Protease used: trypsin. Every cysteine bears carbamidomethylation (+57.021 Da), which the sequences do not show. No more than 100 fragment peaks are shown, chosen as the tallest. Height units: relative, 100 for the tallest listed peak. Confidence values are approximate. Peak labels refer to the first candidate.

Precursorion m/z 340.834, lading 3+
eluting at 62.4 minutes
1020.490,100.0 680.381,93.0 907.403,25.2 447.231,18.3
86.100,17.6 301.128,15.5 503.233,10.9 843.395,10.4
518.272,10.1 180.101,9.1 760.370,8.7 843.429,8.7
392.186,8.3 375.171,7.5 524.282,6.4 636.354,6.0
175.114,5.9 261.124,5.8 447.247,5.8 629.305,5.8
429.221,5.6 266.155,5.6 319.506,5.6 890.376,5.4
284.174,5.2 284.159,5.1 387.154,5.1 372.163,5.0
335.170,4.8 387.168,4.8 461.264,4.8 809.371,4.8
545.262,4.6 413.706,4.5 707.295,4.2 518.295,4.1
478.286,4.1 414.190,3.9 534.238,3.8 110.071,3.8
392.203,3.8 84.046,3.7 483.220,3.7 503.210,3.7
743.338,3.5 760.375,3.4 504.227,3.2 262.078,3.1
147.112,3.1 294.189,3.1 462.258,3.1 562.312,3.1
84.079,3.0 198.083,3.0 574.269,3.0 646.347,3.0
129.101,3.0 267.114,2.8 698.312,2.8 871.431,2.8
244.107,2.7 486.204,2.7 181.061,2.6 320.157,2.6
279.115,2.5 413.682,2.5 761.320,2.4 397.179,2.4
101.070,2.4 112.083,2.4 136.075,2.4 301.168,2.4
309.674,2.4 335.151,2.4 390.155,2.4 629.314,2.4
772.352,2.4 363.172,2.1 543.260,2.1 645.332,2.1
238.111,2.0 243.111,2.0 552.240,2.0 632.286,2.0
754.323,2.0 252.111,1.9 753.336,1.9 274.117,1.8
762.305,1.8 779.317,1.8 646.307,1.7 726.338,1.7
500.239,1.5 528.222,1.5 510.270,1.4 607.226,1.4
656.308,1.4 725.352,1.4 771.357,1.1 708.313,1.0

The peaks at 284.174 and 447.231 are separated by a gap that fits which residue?
The gap is 163.057, which matches tyrosine (Y), residue mass 163.063.

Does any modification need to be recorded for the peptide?
Yes, specifically oxidation on M2.

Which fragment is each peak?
[(147.112, "y1 +K"), (284.174, "y2 +H"), (447.231, "y3 +Y"), (518.272, "y4 +A"), (760.375, "y6 +NQ"), (907.403, "y7 +M[Oxidation]"), (261.124, "b2 +IM[Oxidation]"), (375.171, "b3 +N"), (503.233, "b4 +Q"), (574.269, "b5 +A"), (129.101, "y1-18"), (629.305, "y5-17"), (743.338, "y6-17"), (890.376, "y7-17"), (243.111, "b2-18"), (486.204, "b4-17"), (510.270, "b5-64"), (319.506, "prec-64^3+"), (1020.490, "prec"), (84.079, "imm. K-17"), (101.070, "imm. Q"), (110.071, "imm. H"), (136.075, "imm. Y")]

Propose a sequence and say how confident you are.
IM[Oxidation]NQAYHK [0.99]